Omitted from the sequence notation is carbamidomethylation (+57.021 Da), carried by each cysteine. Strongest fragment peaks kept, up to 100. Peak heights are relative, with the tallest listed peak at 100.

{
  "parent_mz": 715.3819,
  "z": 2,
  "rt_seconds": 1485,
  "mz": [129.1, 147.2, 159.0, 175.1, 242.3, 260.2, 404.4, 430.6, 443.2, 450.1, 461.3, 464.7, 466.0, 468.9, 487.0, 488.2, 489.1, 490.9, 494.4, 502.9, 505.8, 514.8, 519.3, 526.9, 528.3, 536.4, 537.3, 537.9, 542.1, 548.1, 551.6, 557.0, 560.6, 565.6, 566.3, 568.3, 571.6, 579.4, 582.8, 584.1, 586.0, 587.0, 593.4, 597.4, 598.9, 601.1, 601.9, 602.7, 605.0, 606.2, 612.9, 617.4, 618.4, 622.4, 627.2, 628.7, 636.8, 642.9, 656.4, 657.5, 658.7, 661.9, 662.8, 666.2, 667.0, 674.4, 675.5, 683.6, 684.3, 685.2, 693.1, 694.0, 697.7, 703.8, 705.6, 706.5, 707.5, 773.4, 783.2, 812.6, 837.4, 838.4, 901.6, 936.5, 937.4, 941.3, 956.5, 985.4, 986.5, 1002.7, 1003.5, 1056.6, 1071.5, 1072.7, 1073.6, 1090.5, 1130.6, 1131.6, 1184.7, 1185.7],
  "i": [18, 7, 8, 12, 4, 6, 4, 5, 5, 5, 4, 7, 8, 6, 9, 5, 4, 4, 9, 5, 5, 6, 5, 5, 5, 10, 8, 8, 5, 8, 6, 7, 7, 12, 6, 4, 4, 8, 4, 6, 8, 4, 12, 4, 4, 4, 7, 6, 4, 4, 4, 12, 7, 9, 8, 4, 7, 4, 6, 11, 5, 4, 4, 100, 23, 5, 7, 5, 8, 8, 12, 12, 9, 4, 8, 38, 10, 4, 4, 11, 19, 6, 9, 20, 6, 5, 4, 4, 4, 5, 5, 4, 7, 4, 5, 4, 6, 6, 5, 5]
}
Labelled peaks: 175.1 [y(1) +R], 404.4 [y(3) +TK], 461.3 [y(4) +G], 674.4 [y(6) +NV], 837.4 [y(7) +Y], 936.5 [y(8) +V], 1073.6 [y(9) +H], 1130.6 [y(10) +G], 622.4 [y(11)^2+ +I], 494.4 [b(5)], 593.4 [b(6) +V], 656.4 [y(6)-H2O], 1056.6 [y(9)-NH3], 706.5 [p-H2O^2+], 838.4 [y(7) isotope], 937.4 [y(8) isotope]
Assignment: GEIGHVYNVGTKR (confident)
Modified residues: none | Precursor mass error: +1.3 ppm | Explained intensity: 20% | Cleavages seen: 9 of 12 | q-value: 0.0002 | Measured neutral mass: 1428.749 Da | Order not shown by the fragments: G1-E2, N8-V9, T11-K12

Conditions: The sample under study is from Arabidopsis thaliana. The study asks how CLE45 peptide signalling through the receptor kinase BAM3 regulates its downstream effector MAKR5 in Arabidopsis vascular development. MAKR5-GFP was immunoprecipitated from wild-type or bam3-2 backgrounds after mock or CLE45 treatment in three experiments (roots, seedlings, VISUAL-assay cotyledons). Interactors and MAKR5 phosphorylation were analysed by LC-MS/MS. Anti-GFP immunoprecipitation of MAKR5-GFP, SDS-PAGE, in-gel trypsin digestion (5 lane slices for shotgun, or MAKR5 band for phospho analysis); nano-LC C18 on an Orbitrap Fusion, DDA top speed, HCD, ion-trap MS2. Sample conditions: treatment: mock; material: seedlings; time: 2 h treatment; extract: anti-GFP immunoprecipitate, MAKR5 gel band 60-100 kDa. Proteins were cut into peptides with trypsin. Spectra were acquired on Orbitrap Fusion. MS2 resolution: low (0.5 m/z tolerance).